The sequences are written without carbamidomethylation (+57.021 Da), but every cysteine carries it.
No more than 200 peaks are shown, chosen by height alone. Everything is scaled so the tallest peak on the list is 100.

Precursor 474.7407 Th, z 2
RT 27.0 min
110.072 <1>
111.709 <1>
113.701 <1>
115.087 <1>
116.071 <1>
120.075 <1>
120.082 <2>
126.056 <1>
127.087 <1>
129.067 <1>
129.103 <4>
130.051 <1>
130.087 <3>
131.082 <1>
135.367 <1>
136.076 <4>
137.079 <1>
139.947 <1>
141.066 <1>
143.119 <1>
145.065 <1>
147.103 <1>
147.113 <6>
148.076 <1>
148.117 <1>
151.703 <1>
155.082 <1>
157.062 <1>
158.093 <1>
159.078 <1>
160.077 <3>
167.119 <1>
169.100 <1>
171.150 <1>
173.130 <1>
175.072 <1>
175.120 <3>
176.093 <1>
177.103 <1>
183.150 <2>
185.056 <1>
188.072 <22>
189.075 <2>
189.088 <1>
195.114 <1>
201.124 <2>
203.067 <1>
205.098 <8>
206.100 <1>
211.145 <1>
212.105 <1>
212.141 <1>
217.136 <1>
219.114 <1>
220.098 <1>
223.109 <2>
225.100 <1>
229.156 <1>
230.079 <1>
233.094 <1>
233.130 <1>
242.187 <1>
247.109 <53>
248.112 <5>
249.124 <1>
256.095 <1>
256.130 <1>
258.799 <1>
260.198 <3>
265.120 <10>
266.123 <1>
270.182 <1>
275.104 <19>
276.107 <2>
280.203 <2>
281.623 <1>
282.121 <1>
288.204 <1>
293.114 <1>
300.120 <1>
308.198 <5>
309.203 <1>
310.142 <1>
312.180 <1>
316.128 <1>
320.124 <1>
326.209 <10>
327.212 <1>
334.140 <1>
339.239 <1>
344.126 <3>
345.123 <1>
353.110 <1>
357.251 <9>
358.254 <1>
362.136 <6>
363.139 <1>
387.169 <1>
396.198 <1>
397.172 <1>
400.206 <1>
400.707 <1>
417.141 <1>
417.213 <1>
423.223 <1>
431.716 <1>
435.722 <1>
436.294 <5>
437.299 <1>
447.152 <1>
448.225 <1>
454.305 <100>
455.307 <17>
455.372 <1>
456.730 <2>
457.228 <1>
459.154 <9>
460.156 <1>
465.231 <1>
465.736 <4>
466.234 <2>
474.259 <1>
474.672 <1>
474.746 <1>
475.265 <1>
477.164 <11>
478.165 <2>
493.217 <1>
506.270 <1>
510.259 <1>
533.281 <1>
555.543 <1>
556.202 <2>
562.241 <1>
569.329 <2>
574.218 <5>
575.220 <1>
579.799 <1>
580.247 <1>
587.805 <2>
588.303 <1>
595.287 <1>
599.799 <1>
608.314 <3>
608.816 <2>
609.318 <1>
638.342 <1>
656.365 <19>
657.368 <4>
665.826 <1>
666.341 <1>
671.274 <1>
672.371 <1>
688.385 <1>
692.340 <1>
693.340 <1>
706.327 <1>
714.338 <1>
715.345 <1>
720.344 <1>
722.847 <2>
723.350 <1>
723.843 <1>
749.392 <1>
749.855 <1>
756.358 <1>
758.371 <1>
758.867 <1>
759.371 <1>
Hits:
- [+42.0106]-SYSDPPLK (confidence 99%)
Theoretical neutral mass: 947.4600 Da
Bonds covered: 7 of 7
From protein: Heterogeneous nuclear ribonucleoprotein F (HNRNPF, P52597)
Protein positions: 193-200
Neutral mass: 947.467 Da
Peak annotations: [(147.113, "y1"), (260.198, "y2"), (357.251, "y3"), (454.305, "y4"), (569.329, "y5"), (656.365, "y6"), (130.051, "b1"), (293.114, "b2"), (129.103, "y1-H2O"), (130.087, "y1-NH3"), (242.187, "y2-H2O"), (339.239, "y3-H2O"), (436.294, "y4-H2O"), (275.104, "b2-H2O"), (362.136, "b3-H2O"), (477.164, "b4-H2O"), (574.218, "b5-H2O"), (671.274, "b6-H2O"), (265.120, "a2"), (465.736, "parent-H2O²⁺"), (167.119, "internal-PP-CO"), (175.072, "internal-SD-CO"), (183.150, "internal-PL-CO"), (185.056, "internal-SD-H2O"), (195.114, "internal-PP"), (203.067, "internal-SD"), (211.145, "internal-PL"), (300.120, "internal-SDP"), (308.198, "internal-PPL"), (310.142, "internal-DPP"), (397.172, "internal-SDPP"), (423.223, "internal-DPPL"), (136.076, "imm Y"), (137.079, "imm Y iso1"), (148.117, "y1 iso1"), (266.123, "a2 iso1"), (276.107, "b2-H2O iso1"), (309.203, "internal-PPL iso1"), (358.254, "y3 iso1"), (363.139, "b3-H2O iso1"), (437.299, "y4-H2O iso1"), (455.307, "y4 iso1"), (466.234, "parent-H2O²⁺ iso1"), (478.165, "b4-H2O iso1"), (575.220, "b5-H2O iso1"), (657.368, "y6 iso1")]

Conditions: The biological source of the sample is Homo sapiens. Digestion protease: trypsin. Which fragmentation method? HCD.